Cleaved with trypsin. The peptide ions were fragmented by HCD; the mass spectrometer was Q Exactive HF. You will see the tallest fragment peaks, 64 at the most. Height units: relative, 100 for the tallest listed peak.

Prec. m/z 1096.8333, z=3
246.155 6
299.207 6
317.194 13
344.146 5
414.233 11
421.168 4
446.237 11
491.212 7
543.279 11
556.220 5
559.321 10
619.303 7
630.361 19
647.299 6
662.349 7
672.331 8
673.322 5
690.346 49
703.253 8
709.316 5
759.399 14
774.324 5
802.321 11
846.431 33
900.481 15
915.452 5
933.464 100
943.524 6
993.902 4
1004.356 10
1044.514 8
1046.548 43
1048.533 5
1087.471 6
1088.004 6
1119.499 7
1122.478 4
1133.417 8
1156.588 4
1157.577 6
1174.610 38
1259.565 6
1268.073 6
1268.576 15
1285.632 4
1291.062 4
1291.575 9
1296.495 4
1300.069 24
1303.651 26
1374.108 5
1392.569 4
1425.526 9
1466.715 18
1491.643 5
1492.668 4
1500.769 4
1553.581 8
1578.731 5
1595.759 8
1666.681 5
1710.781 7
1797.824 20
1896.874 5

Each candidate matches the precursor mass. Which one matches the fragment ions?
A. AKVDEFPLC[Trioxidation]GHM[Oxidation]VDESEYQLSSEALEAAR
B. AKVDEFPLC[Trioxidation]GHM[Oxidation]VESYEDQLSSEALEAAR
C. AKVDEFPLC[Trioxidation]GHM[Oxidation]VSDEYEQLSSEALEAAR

Answer: C

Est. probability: 85%
Interpreted peaks: 246.16: y2+; 317.19: y3+; 446.24: y4+; 559.32: y5+; 630.36: y6+; 759.40: y7+; 846.43: y8+; 933.46: y9+; 1046.55: y10+; 1174.61: y11+; 1303.65: y12+; 1466.72: y13+; 1595.76: y14+; 1710.78: y15+; 1797.82: y16+; 1896.87: y17+; 1119.50: y20++; 1300.07: y23++; 299.21: b3+; 414.23: b4+; 543.28: b5+; 690.35: b6+; 900.48: b8+; 1491.64: b13+; 915.45: y9-H2O+; 1156.59: y11-H2O+; 1157.58: y11-NH3+; 1285.63: y12-H2O+; 1578.73: y14-NH3+; 1268.07: y23-CH4SO++; 1291.06: y23-H2O++; 1291.58: y23-NH3++; 672.33: b6-H2O+; 673.32: b6-NH3+; 662.35: a6+; 344.15: int. VDE; 491.21: int. VDEF; 556.22: int. PLC[Trioxidation]GH; 703.25: int. PLC[Trioxidation]GHM[Oxidation]; 1268.58: y23-CH4SO++ iso1